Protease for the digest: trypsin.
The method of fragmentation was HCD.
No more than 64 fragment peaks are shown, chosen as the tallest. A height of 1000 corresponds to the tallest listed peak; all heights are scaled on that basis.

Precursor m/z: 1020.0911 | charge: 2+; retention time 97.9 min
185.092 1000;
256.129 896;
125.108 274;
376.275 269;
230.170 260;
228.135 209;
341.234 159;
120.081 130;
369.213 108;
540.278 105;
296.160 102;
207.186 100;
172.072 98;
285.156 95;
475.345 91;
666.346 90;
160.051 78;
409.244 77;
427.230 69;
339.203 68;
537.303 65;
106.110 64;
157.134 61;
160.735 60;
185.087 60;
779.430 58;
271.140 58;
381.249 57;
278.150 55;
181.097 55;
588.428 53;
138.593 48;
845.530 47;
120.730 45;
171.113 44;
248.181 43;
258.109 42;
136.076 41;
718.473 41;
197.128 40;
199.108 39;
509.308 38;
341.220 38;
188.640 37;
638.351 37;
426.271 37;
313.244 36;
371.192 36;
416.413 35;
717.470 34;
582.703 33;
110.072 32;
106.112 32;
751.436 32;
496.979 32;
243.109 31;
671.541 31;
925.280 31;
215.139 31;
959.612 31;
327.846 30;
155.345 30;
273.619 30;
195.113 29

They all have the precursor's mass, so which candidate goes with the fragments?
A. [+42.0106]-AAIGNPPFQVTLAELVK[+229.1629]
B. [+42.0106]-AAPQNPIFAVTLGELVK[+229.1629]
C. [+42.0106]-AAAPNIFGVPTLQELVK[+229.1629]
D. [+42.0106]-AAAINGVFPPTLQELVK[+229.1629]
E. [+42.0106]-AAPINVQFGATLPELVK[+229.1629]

D
Matching the b and y ions to the spectrum gives 5 for A, 5 for B, 7 for C, 9 for D and 5 for E.

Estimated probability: 99%
Peak annotations: 376.275 [y1], 475.345 [y2], 588.428 [y3], 717.470 [y4], 845.530 [y5], 185.092 [b2], 256.129 [b3], 369.213 [b4], 540.278 [b6], 228.135 [a3], 341.220 [a4], 171.113 [int PT-CO], 172.072 [int NG], 181.097 [int PT-H2O], 195.113 [int PP], 197.128 [int TL-H2O], 199.108 [int PT], 215.139 [int TL], 258.109 [int QE], 271.140 [int NGV], 278.150 [int PPT-H2O], 285.156 [int ING], 296.160 [int PPT], 371.192 [int LQE], 409.244 [int PPTL], 537.303 [int PPTLQ], 666.346 [int PPTLQE], 120.081 [imm. F], 230.170 [whole tag]